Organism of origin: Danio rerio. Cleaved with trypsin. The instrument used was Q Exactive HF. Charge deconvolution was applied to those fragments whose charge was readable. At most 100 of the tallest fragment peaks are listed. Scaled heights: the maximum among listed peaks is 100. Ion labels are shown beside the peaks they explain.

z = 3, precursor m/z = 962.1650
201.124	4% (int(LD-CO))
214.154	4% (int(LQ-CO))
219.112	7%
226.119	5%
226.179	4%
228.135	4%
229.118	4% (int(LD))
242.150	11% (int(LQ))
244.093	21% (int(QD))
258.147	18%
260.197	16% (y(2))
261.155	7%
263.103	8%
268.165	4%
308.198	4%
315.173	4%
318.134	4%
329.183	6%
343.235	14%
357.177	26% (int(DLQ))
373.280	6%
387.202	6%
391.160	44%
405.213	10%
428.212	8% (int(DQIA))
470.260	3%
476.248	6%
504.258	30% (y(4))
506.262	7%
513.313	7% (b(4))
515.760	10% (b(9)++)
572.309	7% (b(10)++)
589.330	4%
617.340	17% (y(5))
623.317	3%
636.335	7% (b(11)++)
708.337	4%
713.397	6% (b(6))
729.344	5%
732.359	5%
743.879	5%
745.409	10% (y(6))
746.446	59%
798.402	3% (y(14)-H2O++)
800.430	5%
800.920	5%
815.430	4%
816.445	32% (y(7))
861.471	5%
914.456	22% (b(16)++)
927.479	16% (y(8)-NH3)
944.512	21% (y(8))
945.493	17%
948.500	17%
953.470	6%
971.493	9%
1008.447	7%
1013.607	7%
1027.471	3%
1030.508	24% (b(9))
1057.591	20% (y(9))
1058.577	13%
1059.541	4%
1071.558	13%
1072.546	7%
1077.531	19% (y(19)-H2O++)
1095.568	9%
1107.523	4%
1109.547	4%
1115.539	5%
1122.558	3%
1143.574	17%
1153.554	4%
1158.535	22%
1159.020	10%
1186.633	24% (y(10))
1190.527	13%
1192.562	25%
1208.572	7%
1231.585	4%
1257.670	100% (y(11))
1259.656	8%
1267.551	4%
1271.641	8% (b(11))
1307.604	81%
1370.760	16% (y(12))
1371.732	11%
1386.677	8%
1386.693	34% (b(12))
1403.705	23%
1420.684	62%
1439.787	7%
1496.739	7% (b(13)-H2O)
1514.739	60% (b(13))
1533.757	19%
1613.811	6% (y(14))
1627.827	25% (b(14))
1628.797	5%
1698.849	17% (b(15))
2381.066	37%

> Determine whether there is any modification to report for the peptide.
No reportable modification.

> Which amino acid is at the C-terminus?
Lysine (K).

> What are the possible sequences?
RKLDAETTDLQDQIAELQAQIDELK
How sure: secure

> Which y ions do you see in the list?
y2, y4, y5, y6, y7, y8, y9, y10, y11, y12 and y14.

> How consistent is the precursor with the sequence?
Calculation gives m/z 962.1681, hence an error of -3.2 ppm.

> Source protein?
Myosin-10 isoform X1 (myh10, A0A8M3BA62), residues 1099 to 1123.